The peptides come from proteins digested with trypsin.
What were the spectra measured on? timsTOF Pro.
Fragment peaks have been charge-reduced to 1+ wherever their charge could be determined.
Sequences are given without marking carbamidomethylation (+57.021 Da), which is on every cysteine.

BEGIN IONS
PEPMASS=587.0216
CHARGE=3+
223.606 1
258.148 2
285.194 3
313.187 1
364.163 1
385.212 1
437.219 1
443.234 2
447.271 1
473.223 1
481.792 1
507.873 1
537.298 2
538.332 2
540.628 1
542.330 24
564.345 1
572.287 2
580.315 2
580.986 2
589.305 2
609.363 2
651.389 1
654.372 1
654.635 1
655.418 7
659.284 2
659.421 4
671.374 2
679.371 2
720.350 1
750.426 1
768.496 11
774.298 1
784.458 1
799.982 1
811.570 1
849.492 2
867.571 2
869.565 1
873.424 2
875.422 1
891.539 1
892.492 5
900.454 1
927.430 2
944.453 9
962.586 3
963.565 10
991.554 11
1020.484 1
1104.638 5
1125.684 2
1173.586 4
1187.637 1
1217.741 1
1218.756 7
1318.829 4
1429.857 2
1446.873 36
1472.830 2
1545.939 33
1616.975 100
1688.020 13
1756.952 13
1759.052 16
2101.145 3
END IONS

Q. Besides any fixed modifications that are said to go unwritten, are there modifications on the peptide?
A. Yes. To be listed: hydroxyisobutyrylation on K8.

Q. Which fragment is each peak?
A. 542.33 [y5], 655.42 [y6], 768.50 [y7], 867.57 [y8], 1218.76 [y10], 659.42 [y11 2+], 1446.87 [y12], 1545.94 [y13], 1616.98 [y14], 1688.02 [y15], 313.19 [b4], 892.49 [b8], 991.55 [b9], 1104.64 [b10], 1217.74 [b11], 609.36 [b11 2+], 258.15 [y2-NH3], 1429.86 [y12-NH3], 799.98 [y14-H2O 2+], 285.19 [a4], 963.57 [a9], 1759.05 [precursor]

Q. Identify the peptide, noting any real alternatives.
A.
  AAAVEVHK(hib)VLLPGLQK: probable, 90%

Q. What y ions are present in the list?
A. y5, y6, y7, y8, y10, y11, y12, y13, y14 and y15.

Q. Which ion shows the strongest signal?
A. Peak m/z 1616.975 -> y14: the last 14 residues (AVEVHKVLLPGLQK), charge 1+.

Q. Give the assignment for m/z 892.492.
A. m/z 892.492 is b8: the first 8 residues (AAAVEVHK), charge 1+.